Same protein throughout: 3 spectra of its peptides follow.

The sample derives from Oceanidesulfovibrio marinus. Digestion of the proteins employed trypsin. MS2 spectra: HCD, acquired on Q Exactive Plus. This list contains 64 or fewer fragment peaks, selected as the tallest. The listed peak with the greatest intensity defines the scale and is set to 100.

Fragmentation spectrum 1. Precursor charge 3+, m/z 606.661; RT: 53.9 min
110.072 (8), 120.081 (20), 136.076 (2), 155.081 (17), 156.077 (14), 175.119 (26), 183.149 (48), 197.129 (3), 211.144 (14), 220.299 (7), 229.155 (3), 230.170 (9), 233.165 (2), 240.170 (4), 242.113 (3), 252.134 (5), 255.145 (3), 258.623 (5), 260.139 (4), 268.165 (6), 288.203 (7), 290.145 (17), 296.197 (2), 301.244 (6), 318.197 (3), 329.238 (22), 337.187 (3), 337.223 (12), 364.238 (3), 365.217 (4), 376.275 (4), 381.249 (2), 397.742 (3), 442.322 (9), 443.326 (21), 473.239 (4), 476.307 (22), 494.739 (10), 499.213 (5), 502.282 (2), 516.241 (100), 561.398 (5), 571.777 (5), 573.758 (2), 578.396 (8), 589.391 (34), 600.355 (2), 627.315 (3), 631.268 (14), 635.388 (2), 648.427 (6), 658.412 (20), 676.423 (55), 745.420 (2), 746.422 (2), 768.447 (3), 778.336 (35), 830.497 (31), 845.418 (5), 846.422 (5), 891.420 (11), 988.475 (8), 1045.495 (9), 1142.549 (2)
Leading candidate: (tmt)-VFLSPGPIFDPEDR
Certainty: secure, 99%
Assigned peaks:
* 120.081 = imm. F
* 155.081 = internal PG
* 175.119 = y1+
* 183.149 = internal PI-CO
* 211.144 = internal PI
* 230.170 = tag ion
* 242.113 = internal SPG
* 252.134 = internal PGP
* 258.623 = y4++
* 268.165 = internal GPI
* 290.145 = y2+
* 301.244 = a1+
* 329.238 = b1+
* 365.217 = internal PGPI
* 473.239 = internal PIFD
* 476.307 = b2+
* 494.739 = y8++
* 499.213 = y4-NH3+
* 516.241 = y4+
* 561.398 = a3+
* 571.777 = y10++
* 589.391 = b3+
* 627.315 = internal PGPIFD
* 631.268 = y5+
* 648.427 = a4+
* 658.412 = b4-H2O+
* 676.423 = b4+
* 778.336 = y6+
* 830.497 = b6+
* 891.420 = y7+
* 988.475 = y8+
* 1045.495 = y9+
* 1142.549 = y10+

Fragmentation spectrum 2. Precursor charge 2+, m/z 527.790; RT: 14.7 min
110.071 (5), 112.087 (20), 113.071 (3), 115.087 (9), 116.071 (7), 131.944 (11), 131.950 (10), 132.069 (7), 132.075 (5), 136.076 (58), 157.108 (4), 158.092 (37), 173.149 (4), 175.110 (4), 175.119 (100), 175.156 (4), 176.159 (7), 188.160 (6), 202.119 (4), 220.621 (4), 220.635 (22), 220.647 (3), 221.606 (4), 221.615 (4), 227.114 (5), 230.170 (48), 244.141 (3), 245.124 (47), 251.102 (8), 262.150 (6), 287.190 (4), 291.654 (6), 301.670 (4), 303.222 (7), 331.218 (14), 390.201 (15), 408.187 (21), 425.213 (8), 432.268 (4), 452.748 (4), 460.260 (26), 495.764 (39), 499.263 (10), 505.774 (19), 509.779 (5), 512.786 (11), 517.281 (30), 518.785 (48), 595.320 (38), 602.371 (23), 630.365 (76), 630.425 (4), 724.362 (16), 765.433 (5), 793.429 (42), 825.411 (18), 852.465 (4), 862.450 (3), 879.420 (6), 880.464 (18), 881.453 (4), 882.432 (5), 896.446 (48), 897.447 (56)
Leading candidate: (tmt)-TEGIYSR
Certainty: secure, 99%
Assigned peaks:
* 112.087 = imm. R-NH3
* 136.076 = imm. Y
* 157.108 = y1-H2O+
* 158.092 = y1-NH3+
* 175.119 = y1+
* 230.170 = tag ion
* 244.141 = y2-H2O+
* 245.124 = y2-NH3+
* 251.102 = internal YS
* 262.150 = y2+
* 303.222 = a1+
* 331.218 = b1+
* 408.187 = y3-NH3+
* 425.213 = y3+
* 432.268 = a2+
* 460.260 = b2+
* 517.281 = b3+
* 518.785 = parent-H2O++
* 595.320 = y5+
* 602.371 = a4+
* 630.365 = b4+
* 724.362 = y6+
* 765.433 = a5+
* 793.429 = b5+
* 852.465 = a6+
* 862.450 = b6-H2O+
* 880.464 = b6+

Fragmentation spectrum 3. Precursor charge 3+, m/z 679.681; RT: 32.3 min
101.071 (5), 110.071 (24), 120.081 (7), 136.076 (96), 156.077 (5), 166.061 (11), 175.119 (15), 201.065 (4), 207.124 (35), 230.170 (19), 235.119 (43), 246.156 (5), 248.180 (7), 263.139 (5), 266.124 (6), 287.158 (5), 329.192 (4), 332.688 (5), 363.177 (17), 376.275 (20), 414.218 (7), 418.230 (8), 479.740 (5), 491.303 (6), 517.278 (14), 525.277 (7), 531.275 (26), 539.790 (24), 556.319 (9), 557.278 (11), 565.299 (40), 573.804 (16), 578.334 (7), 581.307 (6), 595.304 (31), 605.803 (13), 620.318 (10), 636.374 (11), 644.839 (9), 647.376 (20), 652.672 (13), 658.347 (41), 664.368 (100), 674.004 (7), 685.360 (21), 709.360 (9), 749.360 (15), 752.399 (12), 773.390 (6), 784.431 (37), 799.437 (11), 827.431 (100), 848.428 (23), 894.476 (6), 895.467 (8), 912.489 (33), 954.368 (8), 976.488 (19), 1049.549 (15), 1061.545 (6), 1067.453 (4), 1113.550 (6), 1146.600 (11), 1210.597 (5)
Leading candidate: (tmt)-GMFVYPHQVEQVM(ox)AR
Certainty: secure, 99%
Assigned peaks:
* 101.071 = imm. Q
* 110.071 = imm. H
* 120.081 = imm. F
* 136.076 = imm. Y
* 175.119 = y1+
* 207.124 = internal PH-CO
* 230.170 = tag ion
* 235.119 = internal PH
* 246.156 = y2+
* 263.139 = internal VY
* 266.124 = internal HQ
* 329.192 = y3-CH4SO+
* 363.177 = internal PHQ
* 418.230 = b2+
* 479.740 = y8-H2O++
* 525.277 = y9-CH4SO++
* 531.275 = b7++
* 556.319 = y5-CH4SO+
* 557.278 = y9++
* 565.299 = b3+
* 573.804 = y10-CH4SO++
* 595.304 = b8++
* 605.803 = y10++
* 620.318 = y5+
* 636.374 = a4+
* 644.839 = b9++
* 658.347 = parent-CH4SO+++
* 664.368 = b4+
* 674.004 = parent-NH3+++
* 685.360 = y6-CH4SO+
* 709.360 = b10++
* 749.360 = y6+
* 773.390 = b11++
* 784.431 = y7-CH4SO+
* 799.437 = a5+
* 827.431 = b5+
* 848.428 = y7+
* 912.489 = y8-CH4SO+
* 976.488 = y8+
* 1049.549 = y9-CH4SO+
* 1061.545 = b7+
* 1113.550 = y9+
* 1146.600 = y10-CH4SO+
* 1210.597 = y10+

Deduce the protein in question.
Phenylacetate--CoA ligase (DQK91_10110, A0A6P1ZHX6).

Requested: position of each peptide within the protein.
TEGIYSR (7-13), VFLSPGPIFDPEDR (99-112), GMFVYPHQVEQVMAR (336-350).

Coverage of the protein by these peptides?
9% coverage, from 36 of 421 residues.